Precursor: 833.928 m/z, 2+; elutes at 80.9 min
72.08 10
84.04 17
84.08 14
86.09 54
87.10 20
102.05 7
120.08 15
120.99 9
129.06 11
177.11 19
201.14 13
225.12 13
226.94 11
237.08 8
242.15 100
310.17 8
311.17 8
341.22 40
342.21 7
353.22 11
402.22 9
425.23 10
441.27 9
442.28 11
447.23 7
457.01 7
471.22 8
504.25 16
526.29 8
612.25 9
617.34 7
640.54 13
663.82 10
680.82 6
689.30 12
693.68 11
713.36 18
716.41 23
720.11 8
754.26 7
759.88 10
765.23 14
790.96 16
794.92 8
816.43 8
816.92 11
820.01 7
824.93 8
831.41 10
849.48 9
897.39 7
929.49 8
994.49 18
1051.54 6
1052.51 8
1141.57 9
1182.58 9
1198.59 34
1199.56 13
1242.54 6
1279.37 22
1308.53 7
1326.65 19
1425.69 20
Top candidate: LQVQGFYDVLGHYK, 99%
PTMs: none | Molecular formula: C79H115N19O21 | Calculated monoisotopic mass: 1665.8515 Da | Share of listed intensity explained: 47% | Backbone bonds with an ion: 9 of 13 | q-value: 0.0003 | From protein: HEAT repeat domain-containing protein (HFX_1018, I3R3C6) | Residues: 199-212 | Protein's organism: Haloferax mediterranei | Neutral mass: 1665.841 Da
Labelled peaks: immonium V (72.08), immonium L/I (86.09), immonium F (120.08), b2 (242.15), b3 (341.22), y3 (447.23), y4 (504.25), b5 (526.29), y5 (617.34), y11++ (663.82), y12++ (713.36), y6 (716.41), prec-H2O++ (824.93), y8 (994.49), y9 (1141.57), y10 (1198.59), y11 (1326.65), y12 (1425.69)

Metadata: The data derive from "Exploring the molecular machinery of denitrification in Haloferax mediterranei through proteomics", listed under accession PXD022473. Biological source: Haloferax mediterranei ATCC 33500. The study characterises the membrane proteome of the haloarchaeon Haloferax mediterranei grown anaerobically with nitrate (denitrifying conditions). Membranes were solubilised with Triton X-100 into micelles, which were enriched for denitrification enzymes by two anion-exchange chromatography steps, and the crude extract and eluates were analysed by LC-MS/MS. Sample conditions: strain: R-4 (ATCC 33500); material: membrane fraction (detergent micelles); genotype: wild type; treatment: anaerobic with 50 mM nitrate (denitrifying); time: 6 days anaerobic incubation; medium: 20% salt water with 0.5% yeast extract; extract: Triton X-100 solubilised membrane proteins; method: reversed-phase peptide LC, positive ESI QTOF, Auto MS/MS. The enzyme used for digestion was trypsin. How were the ions fragmented? By CID.